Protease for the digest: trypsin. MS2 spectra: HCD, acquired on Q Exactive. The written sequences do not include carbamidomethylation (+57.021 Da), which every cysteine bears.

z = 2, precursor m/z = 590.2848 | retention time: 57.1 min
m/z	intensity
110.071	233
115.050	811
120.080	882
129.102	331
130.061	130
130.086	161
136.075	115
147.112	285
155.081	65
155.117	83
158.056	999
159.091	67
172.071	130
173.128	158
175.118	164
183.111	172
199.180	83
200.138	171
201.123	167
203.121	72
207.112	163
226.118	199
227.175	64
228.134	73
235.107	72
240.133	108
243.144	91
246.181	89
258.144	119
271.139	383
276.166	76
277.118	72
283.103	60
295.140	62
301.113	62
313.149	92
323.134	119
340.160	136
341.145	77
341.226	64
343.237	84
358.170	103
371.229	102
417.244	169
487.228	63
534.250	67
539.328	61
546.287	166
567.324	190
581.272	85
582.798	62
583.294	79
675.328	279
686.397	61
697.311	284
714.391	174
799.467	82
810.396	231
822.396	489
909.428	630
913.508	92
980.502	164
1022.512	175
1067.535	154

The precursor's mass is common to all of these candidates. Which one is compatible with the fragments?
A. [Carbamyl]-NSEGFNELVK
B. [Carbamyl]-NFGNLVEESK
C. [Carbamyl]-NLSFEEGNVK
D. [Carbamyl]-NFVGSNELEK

Chosen: C ([Carbamyl]-NLSFEEGNVK). Matches (b and y ions) = 4 for A, 3 for B, 11 for C and 3 for D.

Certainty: highly likely
Peak assignments: immonium F = 120.080, y1-H2O = 129.102, a1 = 130.061, y1-NH3 = 130.086, y1 = 147.112, b1 = 158.056, int(GN) = 172.071, int(LS-CO) = 173.128, int(LS-H2O) = 183.111, int(LS) = 201.123, int(SF-CO) = 207.112, int(SF) = 235.107, a2 = 243.144, y2 = 246.181, b2 = 271.139, int(FE) = 277.118, int(EGN-H2O) = 283.103, int(EGN) = 301.113, b3-H2O = 340.160, b3-NH3 = 341.145, b3 = 358.170, y4 = 417.244, b4-H2O = 487.228, y5 = 546.287, y6 = 675.328, y7 = 822.396, y8 = 909.428, y9 = 1022.512